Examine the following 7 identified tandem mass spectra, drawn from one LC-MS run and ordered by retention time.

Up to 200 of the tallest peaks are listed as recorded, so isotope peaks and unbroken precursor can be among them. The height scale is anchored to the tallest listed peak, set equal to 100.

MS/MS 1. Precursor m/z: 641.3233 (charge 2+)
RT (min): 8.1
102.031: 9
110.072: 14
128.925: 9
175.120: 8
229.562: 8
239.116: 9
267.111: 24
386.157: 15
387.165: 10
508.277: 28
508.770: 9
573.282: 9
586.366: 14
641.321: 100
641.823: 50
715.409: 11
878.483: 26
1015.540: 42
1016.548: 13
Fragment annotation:
mz,ion
641.321,precursor^2
641.823,precursor^2 isotope
1015.540,y8
508.277,y8^2
878.483,y7
267.111,b2
386.157,b3-18
586.366,y5
110.072,imm. H
1016.548,y8 isotope
715.409,y6
239.116,a2
175.120,y1
Peptide: HEHYEKPSVR
Certainty: very strong
Mass error: +4.6 ppm

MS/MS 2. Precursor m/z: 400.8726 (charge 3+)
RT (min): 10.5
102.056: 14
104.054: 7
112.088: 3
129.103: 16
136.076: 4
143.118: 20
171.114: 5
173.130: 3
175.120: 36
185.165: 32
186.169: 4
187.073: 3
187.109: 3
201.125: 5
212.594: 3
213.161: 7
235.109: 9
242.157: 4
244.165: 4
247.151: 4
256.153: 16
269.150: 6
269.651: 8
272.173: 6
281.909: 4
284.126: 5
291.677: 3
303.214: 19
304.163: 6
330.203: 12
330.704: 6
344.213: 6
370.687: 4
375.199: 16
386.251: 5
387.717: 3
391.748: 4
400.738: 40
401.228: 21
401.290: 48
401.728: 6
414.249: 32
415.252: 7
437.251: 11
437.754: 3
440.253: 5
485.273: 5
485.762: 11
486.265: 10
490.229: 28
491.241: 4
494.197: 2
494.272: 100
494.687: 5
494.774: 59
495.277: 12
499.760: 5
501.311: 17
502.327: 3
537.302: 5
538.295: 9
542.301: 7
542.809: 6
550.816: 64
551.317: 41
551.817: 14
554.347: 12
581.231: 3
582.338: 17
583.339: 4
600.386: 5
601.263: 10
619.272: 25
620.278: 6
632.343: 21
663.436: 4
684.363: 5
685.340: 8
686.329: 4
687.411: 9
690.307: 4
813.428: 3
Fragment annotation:
mz,ion
494.272,b5-17
175.120,y1
414.249,b4
490.229,y4
619.272,y5
582.338,b6
256.153,b5^2
375.199,y3
102.056,imm. E
495.277,b5-17 isotope
554.347,a6
601.263,y5-18
415.252,b4 isotope
304.163,y2
620.278,y5 isotope
386.251,a4
690.307,y6
247.151,b5-18^2
583.339,b6 isotope
291.677,b6^2
112.088,imm. R-17
Peptide: GRISPAEDAER
Certainty: very strong
Mass error: +5.4 ppm

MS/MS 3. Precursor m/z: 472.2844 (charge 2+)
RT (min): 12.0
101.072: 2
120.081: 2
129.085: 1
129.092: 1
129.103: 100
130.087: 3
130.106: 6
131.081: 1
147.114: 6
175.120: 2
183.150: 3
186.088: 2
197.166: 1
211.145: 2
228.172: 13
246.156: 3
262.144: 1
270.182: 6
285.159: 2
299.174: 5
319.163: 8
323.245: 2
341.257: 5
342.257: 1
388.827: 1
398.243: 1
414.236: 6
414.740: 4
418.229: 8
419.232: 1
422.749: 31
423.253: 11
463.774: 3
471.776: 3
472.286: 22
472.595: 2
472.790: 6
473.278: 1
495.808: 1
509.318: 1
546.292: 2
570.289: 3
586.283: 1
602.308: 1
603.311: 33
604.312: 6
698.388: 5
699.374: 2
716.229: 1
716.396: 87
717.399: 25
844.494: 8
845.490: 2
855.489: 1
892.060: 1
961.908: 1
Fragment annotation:
mz,ion
129.103,y1-18
716.396,y7
603.311,y6
422.749,y8^2
717.399,y7 isotope
472.286,precursor^2
228.172,b2
423.253,y8^2 isotope
319.163,y3
418.229,y4
844.494,y8
414.236,y8-17^2
604.312,y6 isotope
472.790,precursor^2 isotope
130.106,y1-18 isotope
147.114,y1
341.257,b3
299.174,LGQ internal
698.388,y7-18
414.740,y8-17^2 isotope
130.087,y1-17
463.774,precursor-17^2
546.292,y5
845.490,y8 isotope
699.374,y7-17
211.145,b2-17
186.088,GQ internal
285.159,GQV internal
323.245,b3-18
101.072,imm. Q
398.243,LGQV internal
262.144,y2
419.232,y4 isotope
509.318,b5-17
586.283,y6-17
342.257,b3 isotope
Peptide: VKLGQVGDK
Certainty: very strong
Mass error: +4.7 ppm

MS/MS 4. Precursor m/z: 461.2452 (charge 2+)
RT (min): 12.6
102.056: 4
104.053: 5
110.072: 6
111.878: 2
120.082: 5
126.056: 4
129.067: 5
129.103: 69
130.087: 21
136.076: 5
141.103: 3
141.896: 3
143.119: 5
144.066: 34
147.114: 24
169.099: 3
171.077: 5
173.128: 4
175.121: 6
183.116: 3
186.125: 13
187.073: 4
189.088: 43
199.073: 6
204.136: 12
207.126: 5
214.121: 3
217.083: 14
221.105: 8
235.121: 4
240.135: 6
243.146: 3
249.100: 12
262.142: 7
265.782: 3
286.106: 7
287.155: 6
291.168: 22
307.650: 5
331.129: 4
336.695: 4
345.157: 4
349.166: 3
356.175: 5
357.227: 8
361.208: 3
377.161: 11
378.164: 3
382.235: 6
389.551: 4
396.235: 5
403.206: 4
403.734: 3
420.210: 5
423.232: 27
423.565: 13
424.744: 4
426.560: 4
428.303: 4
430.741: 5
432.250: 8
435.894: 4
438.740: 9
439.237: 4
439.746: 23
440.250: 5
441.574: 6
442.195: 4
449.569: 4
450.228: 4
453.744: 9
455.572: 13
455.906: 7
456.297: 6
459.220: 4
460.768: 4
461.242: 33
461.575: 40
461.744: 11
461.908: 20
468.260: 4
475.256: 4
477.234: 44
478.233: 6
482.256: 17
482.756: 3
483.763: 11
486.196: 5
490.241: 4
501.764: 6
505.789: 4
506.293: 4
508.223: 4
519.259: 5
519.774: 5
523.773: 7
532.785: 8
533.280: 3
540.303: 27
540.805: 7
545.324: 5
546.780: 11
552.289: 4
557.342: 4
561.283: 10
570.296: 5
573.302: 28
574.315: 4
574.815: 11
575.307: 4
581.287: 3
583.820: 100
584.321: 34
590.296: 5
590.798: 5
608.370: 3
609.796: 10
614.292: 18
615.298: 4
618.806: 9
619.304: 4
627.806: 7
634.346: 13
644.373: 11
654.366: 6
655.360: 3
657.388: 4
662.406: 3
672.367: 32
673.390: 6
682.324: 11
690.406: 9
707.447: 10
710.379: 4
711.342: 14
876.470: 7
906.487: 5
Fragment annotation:
mz,ion
129.103,y1-18
147.114,y1
130.087,y1-17
249.100,b2
377.161,b3
561.283,b5
432.250,y4
221.105,a2
262.142,y2
673.390,y6
110.072,imm. H
545.324,y5
490.241,b4
361.208,y3
349.166,a3
378.164,b3 isotope
Peptide: [Gln->pyro-Glu]-QHQIAVDK
Certainty: strong
Mass error: +4.6 ppm
Looks chimeric with: DTSLRVPHGESGK [z=3] - y2 204.136, b2 217.083, y3 291.168, y4 420.210, y5 477.234, b5 573.302, y6 614.292, b8 906.487

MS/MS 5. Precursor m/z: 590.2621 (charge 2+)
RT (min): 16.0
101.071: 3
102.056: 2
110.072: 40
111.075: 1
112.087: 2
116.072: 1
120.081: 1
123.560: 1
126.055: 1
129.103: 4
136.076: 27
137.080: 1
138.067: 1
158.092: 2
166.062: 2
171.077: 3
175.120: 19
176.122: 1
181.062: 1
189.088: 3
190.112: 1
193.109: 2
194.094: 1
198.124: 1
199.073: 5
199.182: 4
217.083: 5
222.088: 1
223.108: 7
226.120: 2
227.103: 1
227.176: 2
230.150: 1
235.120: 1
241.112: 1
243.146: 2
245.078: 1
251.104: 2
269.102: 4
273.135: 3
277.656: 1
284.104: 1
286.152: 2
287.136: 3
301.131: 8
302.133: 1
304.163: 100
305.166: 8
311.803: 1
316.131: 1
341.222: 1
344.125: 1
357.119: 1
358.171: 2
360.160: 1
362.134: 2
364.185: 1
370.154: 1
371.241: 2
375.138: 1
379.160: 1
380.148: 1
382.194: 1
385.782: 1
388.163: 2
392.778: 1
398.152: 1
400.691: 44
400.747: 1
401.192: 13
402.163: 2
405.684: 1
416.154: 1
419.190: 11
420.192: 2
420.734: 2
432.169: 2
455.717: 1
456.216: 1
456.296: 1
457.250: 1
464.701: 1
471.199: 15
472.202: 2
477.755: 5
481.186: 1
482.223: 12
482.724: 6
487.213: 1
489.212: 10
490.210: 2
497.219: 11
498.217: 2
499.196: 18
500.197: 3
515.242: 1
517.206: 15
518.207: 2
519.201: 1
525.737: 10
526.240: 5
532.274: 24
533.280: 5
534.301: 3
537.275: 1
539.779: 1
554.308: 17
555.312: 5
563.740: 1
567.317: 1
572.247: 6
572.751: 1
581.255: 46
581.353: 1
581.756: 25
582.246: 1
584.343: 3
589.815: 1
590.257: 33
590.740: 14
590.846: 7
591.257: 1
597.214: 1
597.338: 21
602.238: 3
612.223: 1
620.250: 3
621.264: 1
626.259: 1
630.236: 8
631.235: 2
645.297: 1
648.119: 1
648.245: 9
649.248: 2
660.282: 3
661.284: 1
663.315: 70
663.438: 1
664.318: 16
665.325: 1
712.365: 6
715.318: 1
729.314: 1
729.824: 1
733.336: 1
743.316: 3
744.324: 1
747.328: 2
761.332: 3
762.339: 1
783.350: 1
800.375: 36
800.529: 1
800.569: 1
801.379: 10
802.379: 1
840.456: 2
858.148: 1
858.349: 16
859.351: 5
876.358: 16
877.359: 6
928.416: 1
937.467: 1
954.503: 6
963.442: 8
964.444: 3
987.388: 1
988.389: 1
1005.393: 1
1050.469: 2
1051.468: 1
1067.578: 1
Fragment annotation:
mz,ion
304.163,y2
663.315,y5
581.255,precursor-18^2
400.691,y6^2
110.072,imm. H
800.375,y6
590.257,precursor^2
136.076,imm. Y
581.756,precursor-18^2 isotope
532.274,y4
175.120,y1
499.196,b4-18
664.318,y5 isotope
858.349,b7-18
876.358,b7
517.206,b4
401.192,y6^2 isotope
482.223,y7^2
419.190,y3
497.219,HMID internal
525.737,y8^2
801.379,y6 isotope
489.212,a4
648.245,b5
305.166,y2 isotope
630.236,b5-18
301.131,YH internal
963.442,y7
223.108,SY-28 internal
877.359,b7 isotope
482.724,y7^2 isotope
859.351,b7-18 isotope
526.240,y8^2 isotope
533.280,y4 isotope
217.083,b2
199.073,b2-18
761.332,b6
189.088,a2
500.197,b4-18 isotope
273.135,YH-28 internal
743.316,b6-18
620.250,a5
964.444,y7 isotope
287.136,y2-17
102.056,a1
388.163,SYH internal
158.092,y1-17
649.248,b5 isotope
518.207,b4 isotope
286.152,y2-18
490.210,a4 isotope
432.169,YHM internal
1050.469,y8
362.134,b3-18
251.104,SY internal
402.163,y3-17
631.235,b5-18 isotope
420.192,y3 isotope
112.087,imm. R-17
519.201,SYHM internal
1005.393,b8
762.339,b6 isotope
370.154,SYH-18 internal
137.080,imm. Y isotope
245.078,DE internal
987.388,b8-18
744.324,b6-18 isotope
783.350,y6-17
111.075,imm. H isotope
1051.468,y8 isotope
302.133,YH internal isotope
988.389,b8-18 isotope
382.194,HMI internal
665.325,y5 2nd isotope
380.148,b3
360.160,MID internal
802.379,y6 2nd isotope
176.122,y1 isotope
733.336,a6
Peptide: ESYHMIDER
Certainty: very strong
Mass error: +6.0 ppm

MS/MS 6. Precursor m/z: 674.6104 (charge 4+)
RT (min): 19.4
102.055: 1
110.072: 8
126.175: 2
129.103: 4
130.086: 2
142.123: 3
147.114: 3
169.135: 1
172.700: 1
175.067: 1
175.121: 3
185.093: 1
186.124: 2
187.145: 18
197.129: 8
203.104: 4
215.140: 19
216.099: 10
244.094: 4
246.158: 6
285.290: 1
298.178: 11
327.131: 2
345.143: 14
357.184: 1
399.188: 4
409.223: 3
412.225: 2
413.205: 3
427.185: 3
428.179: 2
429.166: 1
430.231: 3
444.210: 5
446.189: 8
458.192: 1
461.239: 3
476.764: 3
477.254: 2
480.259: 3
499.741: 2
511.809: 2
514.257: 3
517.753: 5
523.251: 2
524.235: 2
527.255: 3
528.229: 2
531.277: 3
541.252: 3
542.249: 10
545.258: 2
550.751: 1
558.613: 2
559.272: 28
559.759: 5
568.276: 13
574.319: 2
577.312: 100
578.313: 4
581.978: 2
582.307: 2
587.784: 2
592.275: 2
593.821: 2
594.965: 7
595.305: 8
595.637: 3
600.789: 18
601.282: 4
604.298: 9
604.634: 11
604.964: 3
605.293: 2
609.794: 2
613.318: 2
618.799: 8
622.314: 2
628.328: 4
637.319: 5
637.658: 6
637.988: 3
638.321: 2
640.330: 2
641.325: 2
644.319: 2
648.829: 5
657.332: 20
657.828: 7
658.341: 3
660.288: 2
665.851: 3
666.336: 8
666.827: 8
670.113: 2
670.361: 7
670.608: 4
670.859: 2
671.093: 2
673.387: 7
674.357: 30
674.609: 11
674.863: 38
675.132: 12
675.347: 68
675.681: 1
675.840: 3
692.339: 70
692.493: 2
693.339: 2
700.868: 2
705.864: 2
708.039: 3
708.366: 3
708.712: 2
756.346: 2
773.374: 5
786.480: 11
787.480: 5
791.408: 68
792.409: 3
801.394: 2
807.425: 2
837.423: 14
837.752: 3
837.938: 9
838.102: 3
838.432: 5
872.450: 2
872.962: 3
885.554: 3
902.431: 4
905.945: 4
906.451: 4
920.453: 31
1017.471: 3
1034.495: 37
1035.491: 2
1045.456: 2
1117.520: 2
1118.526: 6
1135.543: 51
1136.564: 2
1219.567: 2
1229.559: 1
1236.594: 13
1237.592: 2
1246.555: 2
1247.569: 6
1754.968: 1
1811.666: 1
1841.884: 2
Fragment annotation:
mz,ion
692.339,b12-17^2
837.423,b15^2
604.634,b16^3 isotope
786.480,y7
674.609,precursor^4
604.298,b16^3
110.072,imm. H
670.361,precursor-17^4
637.658,b17^3 isotope
637.319,b17^3
444.210,y4-17
787.480,y7 isotope
906.451,b16^2 isotope
129.103,y1-18
905.945,b16^2
670.608,precursor-17^4 isotope
628.328,y22^4
147.114,y1
476.764,b8^2
637.988,b17^3 2nd isotope
708.039,b19^3
461.239,y4
604.964,b16^3 2nd isotope
885.554,y8
574.319,y5
670.859,precursor-17^4 2nd isotope
807.425,b22^3
705.864,y13^2
186.124,b2
872.450,y16^2
582.307,y16^3 isotope
638.321,b17^3 3rd isotope
581.978,y16^3
700.868,b12^2
511.809,y9^2
670.113,precursor-18^4
130.086,y1-17
593.821,b10^2
558.613,b15^3
102.055,imm. E
Peptide: GKHRPQFTPHVDTGDHVIVINAEK
Certainty: strong
Mass error: +5.0 ppm

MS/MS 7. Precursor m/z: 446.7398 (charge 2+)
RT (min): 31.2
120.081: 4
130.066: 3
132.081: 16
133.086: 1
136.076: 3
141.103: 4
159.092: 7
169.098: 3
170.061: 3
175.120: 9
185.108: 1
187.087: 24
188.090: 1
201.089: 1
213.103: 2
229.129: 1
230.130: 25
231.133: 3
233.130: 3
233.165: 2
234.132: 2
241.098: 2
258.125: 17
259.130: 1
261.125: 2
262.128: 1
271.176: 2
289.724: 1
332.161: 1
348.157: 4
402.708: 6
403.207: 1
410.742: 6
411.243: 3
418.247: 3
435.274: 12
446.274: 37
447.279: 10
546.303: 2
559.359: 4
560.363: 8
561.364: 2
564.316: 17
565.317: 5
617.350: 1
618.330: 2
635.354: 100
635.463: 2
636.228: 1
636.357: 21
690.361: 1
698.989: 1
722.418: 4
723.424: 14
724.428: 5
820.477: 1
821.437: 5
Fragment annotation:
mz,ion
635.354,y5
230.130,a2
636.357,y5 isotope
258.125,b2
564.316,y4
435.274,y3
175.120,y1
159.092,imm. W
402.708,y6-17^2
821.437,y6
565.317,y4 isotope
348.157,AEF internal
120.081,imm. F
418.247,y3-17
231.133,a2 isotope
271.176,y2-17
618.330,y5-17
546.303,y4-18
259.130,b2 isotope
617.350,y5-18
201.089,AE internal
403.207,y6-17^2 isotope
Peptide: AWAEFIR
Certainty: very strong
Mass error: +5.3 ppm

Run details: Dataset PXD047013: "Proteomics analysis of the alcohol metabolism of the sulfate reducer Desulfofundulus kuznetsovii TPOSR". This one is from Desulfofundulus sp. TPOSR. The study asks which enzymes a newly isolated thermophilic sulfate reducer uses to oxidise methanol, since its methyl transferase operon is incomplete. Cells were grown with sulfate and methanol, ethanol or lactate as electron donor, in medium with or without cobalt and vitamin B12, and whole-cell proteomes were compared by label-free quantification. Cell pellets sonicated in Tris-HCl, reduced (DTT), denatured (urea), alkylated (acrylamide), protein aggregation capture on magnetic beads, trypsin digestion, C8 cleanup; nanoLC C18 50 min gradient, Orbitrap Exploris 480 MS/MS, label-free quantification. Conditions of this sample: strain: TPOSR (DSM 110707); genome: GCF_011393055.1; material: cells; treatment: lactate (20 mM) as electron donor; time: mid-exponential phase. Peptides were generated by digestion with trypsin. The instrument was Orbitrap Exploris 480, and the fragmentation method was HCD.